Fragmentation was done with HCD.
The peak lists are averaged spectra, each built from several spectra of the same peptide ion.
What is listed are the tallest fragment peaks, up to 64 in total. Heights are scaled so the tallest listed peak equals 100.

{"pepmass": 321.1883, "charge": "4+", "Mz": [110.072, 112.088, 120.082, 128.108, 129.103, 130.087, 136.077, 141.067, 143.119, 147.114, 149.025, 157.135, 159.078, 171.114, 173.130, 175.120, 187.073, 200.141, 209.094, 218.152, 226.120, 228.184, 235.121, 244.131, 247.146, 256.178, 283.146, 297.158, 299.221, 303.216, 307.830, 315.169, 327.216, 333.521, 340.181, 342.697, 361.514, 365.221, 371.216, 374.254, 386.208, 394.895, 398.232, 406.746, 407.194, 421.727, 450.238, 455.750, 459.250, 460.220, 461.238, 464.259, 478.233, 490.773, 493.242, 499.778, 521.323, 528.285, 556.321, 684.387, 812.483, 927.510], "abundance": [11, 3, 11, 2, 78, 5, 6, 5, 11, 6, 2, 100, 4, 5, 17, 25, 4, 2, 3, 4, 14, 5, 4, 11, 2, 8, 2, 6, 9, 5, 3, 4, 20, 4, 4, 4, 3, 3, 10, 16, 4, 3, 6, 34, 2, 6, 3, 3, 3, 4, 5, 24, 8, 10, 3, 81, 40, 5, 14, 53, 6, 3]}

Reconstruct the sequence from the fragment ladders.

Precursor record: m/z 321.1883 | charge 4+ | neutral mass 1280.724 Da.

y-ion series, C-terminus onward, starting at 19.018 (water plus a proton):
y1 175.120: +156.102 = R
y2 303.216: +128.096 = K
y3 374.254: +71.038 = A
y4 521.323: +147.069 = F
y5 684.387: +163.064 = Y
y6 812.483: +128.096 = K
y7 927.510: +115.027 = D
Delta (MH+ - last y): 354.22 = an open gap

Together the steps give [354.22 Da]DKYFAKR, with each open stretch written as its mass.

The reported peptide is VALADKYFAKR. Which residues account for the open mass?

VALA accounts for the 354.22 gap (calc. 354.227).
Peptide mass: 1280.724 Da (calculated).

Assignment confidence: very high, 99%
Marked peaks: 499.778 y8(2+); 684.387 y5; 521.323 y4; 406.746 y6(2+); 175.120 y1; 464.259 y7(2+); 374.254 y3; 556.321 y9(2+); 120.082 imm F; 143.119 a2; 244.131 int. DK; 371.216 y9(3+); 490.773 y8-H2O(2+); 478.233 int. ADKY; 812.483 y6; 136.077 imm Y; 398.232 y6-NH3(2+); 303.216 y2; 171.114 b2; 187.073 int. AD; 315.169 int. ADK; 159.078 int. AD-CO; 333.521 y8(3+); 342.697 y5(2+); 927.510 y7; 112.088 imm R-NH3; 455.750 y7-NH3(2+); 394.895 y10(3+); 407.194 int. DKY; 200.141 int. AK